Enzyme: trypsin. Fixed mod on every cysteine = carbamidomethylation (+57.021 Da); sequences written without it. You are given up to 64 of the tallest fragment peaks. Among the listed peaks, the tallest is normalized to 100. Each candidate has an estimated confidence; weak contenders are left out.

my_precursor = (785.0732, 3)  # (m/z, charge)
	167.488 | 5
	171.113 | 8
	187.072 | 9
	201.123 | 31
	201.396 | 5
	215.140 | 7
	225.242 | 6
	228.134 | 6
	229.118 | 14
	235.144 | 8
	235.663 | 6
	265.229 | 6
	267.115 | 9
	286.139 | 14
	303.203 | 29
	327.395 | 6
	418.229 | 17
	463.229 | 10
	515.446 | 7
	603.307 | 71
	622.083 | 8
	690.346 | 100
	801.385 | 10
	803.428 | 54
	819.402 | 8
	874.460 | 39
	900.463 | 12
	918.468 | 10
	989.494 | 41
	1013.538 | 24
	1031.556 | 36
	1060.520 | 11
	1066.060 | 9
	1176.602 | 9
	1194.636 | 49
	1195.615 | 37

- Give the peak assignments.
  303.203 = y3 +GVK; 418.229 = y4 +D; 603.307 = y6 +GQ; 803.428 = y8 +LS; 874.460 = y9 +A; 989.494 = y10 +D; 1060.520 = y11 +A; 229.118 = b2 +EV; 690.346 = b6; 819.402 = b7 +E; 918.468 = b8 +V; 1031.556 = b9 +L; 1194.636 = b10 +Y; 801.385 = b7-H2O; 900.463 = b8-H2O; 1013.538 = b9-H2O; 1176.602 = b10-H2O; 201.123 = a2; 171.113 = internal-VA; 187.072 = internal-AD; 228.134 = internal-LN; 286.139 = internal-VAD; 463.229 = internal-PHEV

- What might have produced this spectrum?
  - EVLNPHEVLYVADALSGQDGVK (confident)

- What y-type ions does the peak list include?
  y3, y4, y6, y8, y9, y10 and y11.

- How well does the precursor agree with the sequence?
  The m/z calculates to 785.0727, so the error is +0.7 ppm.